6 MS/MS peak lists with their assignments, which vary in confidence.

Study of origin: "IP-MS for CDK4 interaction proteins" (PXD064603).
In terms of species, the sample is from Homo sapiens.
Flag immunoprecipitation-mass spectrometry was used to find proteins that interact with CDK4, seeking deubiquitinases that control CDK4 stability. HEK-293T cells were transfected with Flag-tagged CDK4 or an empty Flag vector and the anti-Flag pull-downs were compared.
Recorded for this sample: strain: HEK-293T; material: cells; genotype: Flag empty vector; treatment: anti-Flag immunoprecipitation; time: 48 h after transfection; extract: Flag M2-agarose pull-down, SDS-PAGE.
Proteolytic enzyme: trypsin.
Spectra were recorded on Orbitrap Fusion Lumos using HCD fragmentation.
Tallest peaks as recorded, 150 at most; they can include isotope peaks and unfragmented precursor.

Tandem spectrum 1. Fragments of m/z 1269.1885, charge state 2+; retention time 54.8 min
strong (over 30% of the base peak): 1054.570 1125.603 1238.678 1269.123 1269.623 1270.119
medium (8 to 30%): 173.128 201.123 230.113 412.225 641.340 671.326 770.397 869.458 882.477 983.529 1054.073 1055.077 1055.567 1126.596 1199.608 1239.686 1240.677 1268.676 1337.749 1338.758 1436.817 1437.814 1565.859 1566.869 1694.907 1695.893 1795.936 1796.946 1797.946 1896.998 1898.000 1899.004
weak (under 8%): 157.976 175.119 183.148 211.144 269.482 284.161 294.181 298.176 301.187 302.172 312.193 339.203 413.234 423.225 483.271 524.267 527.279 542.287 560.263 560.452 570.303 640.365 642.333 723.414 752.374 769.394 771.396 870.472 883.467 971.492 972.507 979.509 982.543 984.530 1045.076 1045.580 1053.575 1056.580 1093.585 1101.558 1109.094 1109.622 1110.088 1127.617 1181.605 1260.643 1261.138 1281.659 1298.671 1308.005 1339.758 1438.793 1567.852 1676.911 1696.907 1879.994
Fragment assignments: 412.225 -> y3+, 483.271 -> y4+, 570.303 -> y5+, 641.340 -> y6+, 769.394 -> y7+, 882.477 -> y8+, 983.529 -> y9+, 1054.570 -> y10+, 1125.603 -> y11+, 1238.678 -> y12+, 1337.749 -> y13+, 1436.817 -> y14+, 1565.859 -> y15+, 1694.907 -> y16+, 1795.936 -> y17+, 1896.998 -> y18+, 1054.073 -> y20++, 201.123 -> b2+, 302.172 -> b3+, 527.279 -> b5+, 640.365 -> b6+, 971.492 -> b9+, 1199.608 -> b11+, 1298.671 -> b12+, 752.374 -> y7-NH3+, 1676.911 -> y16-H2O+, 1879.994 -> y18-NH3+, 1045.076 -> y20-H2O++, 1109.094 -> y21-H2O++, 284.161 -> b3-H2O+, 723.414 -> b7-H2O+, 1181.605 -> b11-H2O+, 1281.659 -> b12-NH3+, 173.128 -> a2+, 1268.676 -> parent++, 183.148 -> internal PI-CO, 211.144 -> internal PI, 230.113 -> internal TQ, 294.181 -> internal PIT-H2O, 312.193 -> internal PIT, 339.203 -> internal QPI, 671.326 -> internal PITTEE, 770.397 -> y7+ isotope, 771.396 -> y7+ 2nd isotope, 984.530 -> y9+ isotope, 1045.580 -> y20-H2O++ isotope, 1055.567 -> y10+ isotope, 1056.580 -> y10+ 2nd isotope, 1126.596 -> y11+ isotope, 1239.686 -> y12+ isotope, 1338.758 -> y13+ isotope, 1339.758 -> y13+ 2nd isotope, 1437.814 -> y14+ isotope, 1566.869 -> y15+ isotope, 1796.946 -> y17+ isotope, 1797.946 -> y17+ 2nd isotope, 1898.000 -> y18+ isotope, 1899.004 -> y18+ 2nd isotope
Best candidate: SLTQPITTEEVVIAATLQASAHQK with an M+1 precursor
P(correct): 0.99
Lower-ranked matches: none close

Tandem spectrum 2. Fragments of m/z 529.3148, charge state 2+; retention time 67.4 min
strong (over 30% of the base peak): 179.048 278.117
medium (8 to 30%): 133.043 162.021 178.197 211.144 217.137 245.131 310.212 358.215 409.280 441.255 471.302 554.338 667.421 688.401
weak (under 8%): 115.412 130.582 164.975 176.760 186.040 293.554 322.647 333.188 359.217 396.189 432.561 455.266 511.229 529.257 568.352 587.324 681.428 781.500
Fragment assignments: 179.048 -> y1+, 278.117 -> y2+, 587.324 -> y5+, 245.131 -> b2+, 358.215 -> b3+, 471.302 -> b4+, 568.352 -> b5+, 681.428 -> b6+, 217.137 -> a2+, 211.144 -> internal LP, 310.212 -> internal PLV, 409.280 -> internal PLVV, 133.043 -> imm. C(cam), 359.217 -> b3+ isotope
Best candidate: MIILPLVVC[+57.0215]
P(correct): 0.90
Lower-ranked matches: none close

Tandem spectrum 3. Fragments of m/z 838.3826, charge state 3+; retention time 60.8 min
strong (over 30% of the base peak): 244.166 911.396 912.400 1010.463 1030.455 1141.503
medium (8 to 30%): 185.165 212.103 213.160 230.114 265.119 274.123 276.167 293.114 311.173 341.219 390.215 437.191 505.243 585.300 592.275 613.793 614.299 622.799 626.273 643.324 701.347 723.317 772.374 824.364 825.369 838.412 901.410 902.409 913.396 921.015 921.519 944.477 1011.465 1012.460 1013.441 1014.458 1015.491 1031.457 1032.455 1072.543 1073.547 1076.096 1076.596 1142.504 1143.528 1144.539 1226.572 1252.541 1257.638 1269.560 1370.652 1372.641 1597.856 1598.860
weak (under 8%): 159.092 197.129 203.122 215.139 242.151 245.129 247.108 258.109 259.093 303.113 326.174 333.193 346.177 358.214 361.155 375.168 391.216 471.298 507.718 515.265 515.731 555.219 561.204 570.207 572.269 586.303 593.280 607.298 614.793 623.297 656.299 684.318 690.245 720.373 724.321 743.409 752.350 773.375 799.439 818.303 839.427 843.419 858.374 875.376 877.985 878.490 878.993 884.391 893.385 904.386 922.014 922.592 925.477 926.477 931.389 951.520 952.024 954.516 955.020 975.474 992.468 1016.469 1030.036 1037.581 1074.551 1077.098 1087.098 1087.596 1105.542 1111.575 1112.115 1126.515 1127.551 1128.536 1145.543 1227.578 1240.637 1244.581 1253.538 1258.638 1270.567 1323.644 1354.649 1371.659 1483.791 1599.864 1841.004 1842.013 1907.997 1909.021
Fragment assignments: 333.193 -> y2+, 390.215 -> y3+, 505.243 -> y4+, 592.275 -> y5+, 723.317 -> y6+, 824.364 -> y7+, 911.396 -> y8+, 1010.463 -> y9+, 1141.503 -> y10+, 1269.560 -> y11+, 213.160 -> b2+, 341.219 -> b3+, 515.265 -> b4+, 643.324 -> b5+, 772.374 -> b6+, 901.410 -> b7+, 1030.455 -> b8+, 1143.528 -> b9+, 1244.581 -> b10+, 1372.641 -> b11+, 893.385 -> y8-H2O+, 1252.541 -> y11-NH3+, 626.273 -> y11-H2O++, 884.391 -> b7-NH3+, 1126.515 -> b9-NH3+, 1226.572 -> b10-H2O+, 1354.649 -> b11-H2O+, 185.165 -> a2+, 197.129 -> internal LT-H2O, 212.103 -> internal TQ-H2O, 215.139 -> internal LT, 230.114 -> internal TQ, 242.151 -> internal LQ, 258.109 -> internal QE, 259.093 -> internal EE, 303.113 -> internal QC[+71.0371], 361.155 -> internal TQM, 159.092 -> imm. W, 391.216 -> y3+ isotope, 593.280 -> y5+ isotope, 724.321 -> y6+ isotope, 773.375 -> b6+ isotope, 825.369 -> y7+ isotope, 902.409 -> b7+ isotope, 912.400 -> y8+ isotope, 913.396 -> y8+ 2nd isotope, 1011.465 -> y9+ isotope, 1012.460 -> y9+ 2nd isotope, 1031.457 -> b8+ isotope, 1032.455 -> b8+ 2nd isotope, 1142.504 -> y10+ isotope, 1144.539 -> b9+ isotope, 1145.543 -> b9+ 2nd isotope, 1227.578 -> b10-H2O+ isotope, 1253.538 -> y11-NH3+ isotope, 1270.567 -> y11+ isotope
Best candidate: VLQC[+71.0371]QEEELTQMVSTMSDGWK
P(correct): 0.90
Lower-ranked matches: none close

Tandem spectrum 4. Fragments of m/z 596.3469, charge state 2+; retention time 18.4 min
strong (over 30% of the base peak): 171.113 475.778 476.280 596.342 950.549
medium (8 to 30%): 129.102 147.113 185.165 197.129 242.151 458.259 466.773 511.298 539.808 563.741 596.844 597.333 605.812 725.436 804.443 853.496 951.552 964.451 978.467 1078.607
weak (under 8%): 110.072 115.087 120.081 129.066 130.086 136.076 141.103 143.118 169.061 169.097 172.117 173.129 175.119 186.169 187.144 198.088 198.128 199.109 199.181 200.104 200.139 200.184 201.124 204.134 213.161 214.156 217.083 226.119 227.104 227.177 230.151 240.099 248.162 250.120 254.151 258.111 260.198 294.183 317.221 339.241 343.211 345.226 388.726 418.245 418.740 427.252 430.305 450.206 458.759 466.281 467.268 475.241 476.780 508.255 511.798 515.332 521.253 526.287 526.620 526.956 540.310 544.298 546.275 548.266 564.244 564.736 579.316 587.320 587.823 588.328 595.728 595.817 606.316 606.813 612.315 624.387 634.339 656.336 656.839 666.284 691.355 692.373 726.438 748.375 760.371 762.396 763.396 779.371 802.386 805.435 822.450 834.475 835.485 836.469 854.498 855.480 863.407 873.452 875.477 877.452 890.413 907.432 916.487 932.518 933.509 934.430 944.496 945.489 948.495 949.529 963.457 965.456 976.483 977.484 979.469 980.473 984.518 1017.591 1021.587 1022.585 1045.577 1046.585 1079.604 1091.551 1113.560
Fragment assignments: 147.113 -> y1+, 260.198 -> y2+, 317.221 -> y3+, 430.305 -> y4+, 624.387 -> y5+, 725.436 -> y6+, 853.496 -> y7+, 427.252 -> y7++, 950.549 -> y8+, 475.778 -> y8++, 1021.587 -> y9+, 511.298 -> y9++, 1078.607 -> y10+, 539.808 -> y10++, 171.113 -> b2+, 242.151 -> b3+, 467.268 -> b5+, 762.396 -> b7+, 875.477 -> b8+, 1045.577 -> b10+, 129.102 -> y1-H2O+, 130.086 -> y1-NH3+, 836.469 -> y7-NH3+, 418.245 -> y7-H2O++, 418.740 -> y7-NH3++, 466.773 -> y8-H2O++, 143.118 -> a2+, 214.156 -> a3+, 1017.591 -> a10+, 129.066 -> internal GA, 141.103 -> internal AP-CO, 169.097 -> internal AP, 226.119 -> internal PQ, 521.253 -> internal PQTH[+57.0215], 634.339 -> internal PQTH[+57.0215]L, 691.355 -> internal PQTH[+57.0215]LG, 110.072 -> imm. H, 172.117 -> b2+ isotope, 476.280 -> y8++ isotope, 476.780 -> y8++ 2nd isotope, 511.798 -> y9++ isotope, 540.310 -> y10++ isotope, 726.438 -> y6+ isotope, 763.396 -> b7+ isotope, 854.498 -> y7+ isotope, 951.552 -> y8+ isotope, 1022.585 -> y9+ isotope, 1046.585 -> b10+ isotope, 1079.604 -> y10+ isotope
Best candidate: LGAPQTH[+57.0215]LGLK
P(correct): 0.90
Lower-ranked matches: none close

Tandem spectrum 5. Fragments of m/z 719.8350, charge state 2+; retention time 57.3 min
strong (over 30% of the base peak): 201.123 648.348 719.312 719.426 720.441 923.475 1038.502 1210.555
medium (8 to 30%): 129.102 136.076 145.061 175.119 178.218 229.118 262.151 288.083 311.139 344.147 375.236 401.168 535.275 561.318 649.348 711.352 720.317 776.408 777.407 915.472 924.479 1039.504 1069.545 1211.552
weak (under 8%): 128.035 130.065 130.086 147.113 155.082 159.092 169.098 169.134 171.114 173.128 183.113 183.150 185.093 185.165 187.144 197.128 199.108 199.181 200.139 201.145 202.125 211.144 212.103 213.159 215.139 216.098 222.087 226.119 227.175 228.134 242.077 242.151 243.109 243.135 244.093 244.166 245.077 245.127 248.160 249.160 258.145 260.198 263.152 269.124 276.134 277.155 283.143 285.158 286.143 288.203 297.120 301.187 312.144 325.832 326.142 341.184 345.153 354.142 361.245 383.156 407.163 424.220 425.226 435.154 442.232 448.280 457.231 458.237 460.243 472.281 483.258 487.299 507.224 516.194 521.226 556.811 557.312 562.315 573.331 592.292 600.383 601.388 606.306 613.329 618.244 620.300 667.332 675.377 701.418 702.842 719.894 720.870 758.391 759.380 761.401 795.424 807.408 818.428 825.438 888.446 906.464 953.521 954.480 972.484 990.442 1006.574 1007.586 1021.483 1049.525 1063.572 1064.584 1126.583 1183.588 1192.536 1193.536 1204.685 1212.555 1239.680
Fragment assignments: 175.119 -> y1+, 262.151 -> y2+, 375.236 -> y3+, 561.318 -> y4+, 648.348 -> y5+, 776.408 -> y6+, 923.475 -> y7+, 1038.502 -> y8+, 1210.555 -> y9+, 229.118 -> b2+, 401.168 -> b3+, 516.194 -> b4+, 245.127 -> y2-NH3+, 758.391 -> y6-H2O+, 759.380 -> y6-NH3+, 1021.483 -> y8-NH3+, 1192.536 -> y9-H2O+, 383.156 -> b3-H2O+, 201.123 -> a2+, 216.098 -> internal QS, 258.145 -> internal LD[+57.0215]-CO, 276.134 -> internal FQ, 286.143 -> internal LD[+57.0215], 288.083 -> internal D[+57.0215]D, 435.154 -> internal D[+57.0215]DF, 159.092 -> imm. W, 202.125 -> a2+ isotope, 263.152 -> y2+ isotope, 649.348 -> y5+ isotope, 777.407 -> y6+ isotope, 924.479 -> y7+ isotope, 1039.504 -> y8+ isotope, 1193.536 -> y9-H2O+ isotope, 1211.552 -> y9+ isotope, 1212.555 -> y9+ 2nd isotope
Best candidate: DLD[+57.0215]DFQSWLSR
P(correct): 0.75
Lower-ranked matches: other, probability 0.25

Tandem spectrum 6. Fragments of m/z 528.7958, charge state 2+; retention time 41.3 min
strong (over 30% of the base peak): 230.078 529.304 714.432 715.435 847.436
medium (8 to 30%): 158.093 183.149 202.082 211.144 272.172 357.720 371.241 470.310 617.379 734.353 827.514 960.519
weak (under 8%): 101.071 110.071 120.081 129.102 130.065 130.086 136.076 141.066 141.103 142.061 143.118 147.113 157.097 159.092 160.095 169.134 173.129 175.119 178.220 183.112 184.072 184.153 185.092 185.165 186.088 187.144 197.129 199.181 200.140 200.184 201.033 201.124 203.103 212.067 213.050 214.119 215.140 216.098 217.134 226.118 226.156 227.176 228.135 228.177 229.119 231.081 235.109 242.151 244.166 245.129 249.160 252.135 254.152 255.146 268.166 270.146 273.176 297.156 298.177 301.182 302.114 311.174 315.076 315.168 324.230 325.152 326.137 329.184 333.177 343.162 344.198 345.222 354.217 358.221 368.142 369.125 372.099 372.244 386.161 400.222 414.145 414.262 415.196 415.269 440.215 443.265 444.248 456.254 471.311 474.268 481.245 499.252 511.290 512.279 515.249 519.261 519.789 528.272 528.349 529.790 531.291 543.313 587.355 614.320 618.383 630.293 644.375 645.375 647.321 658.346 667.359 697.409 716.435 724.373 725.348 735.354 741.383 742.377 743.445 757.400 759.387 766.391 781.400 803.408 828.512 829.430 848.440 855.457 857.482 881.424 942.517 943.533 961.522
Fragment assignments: 175.119 -> y1+, 272.172 -> y2+, 371.241 -> y3+, 470.310 -> y4+, 617.379 -> y5+, 714.432 -> y6+, 357.720 -> y6++, 827.514 -> y7+, 414.262 -> y7++, 230.078 -> b2+, 343.162 -> b3+, 440.215 -> b4+, 158.093 -> y1-NH3+, 255.146 -> y2-NH3+, 354.217 -> y3-NH3+, 697.409 -> y6-NH3+, 212.067 -> b2-H2O+, 325.152 -> b3-H2O+, 202.082 -> a2+, 315.168 -> a3+, 519.789 -> parent-H2O++, 169.134 -> internal VP-CO, 183.149 -> internal LP-CO, 197.129 -> internal VP, 211.144 -> internal LP, 217.134 -> internal PF-CO, 245.129 -> internal PF, 344.198 -> internal PFV, 443.265 -> internal PFVV, 120.081 -> imm. F, 184.153 -> internal LP-CO isotope, 231.081 -> b2+ isotope, 273.176 -> y2+ isotope, 358.221 -> y6++ isotope, 372.244 -> y3+ isotope, 471.311 -> y4+ isotope, 618.383 -> y5+ isotope, 715.435 -> y6+ isotope, 716.435 -> y6+ 2nd isotope, 828.512 -> y7+ isotope
Best candidate: GD[+57.0215]LPFVVPR
P(correct): 0.40
Lower-ranked matches: [+57.0215]-GDLPFVVPR, probability 0.35; other, probability 0.25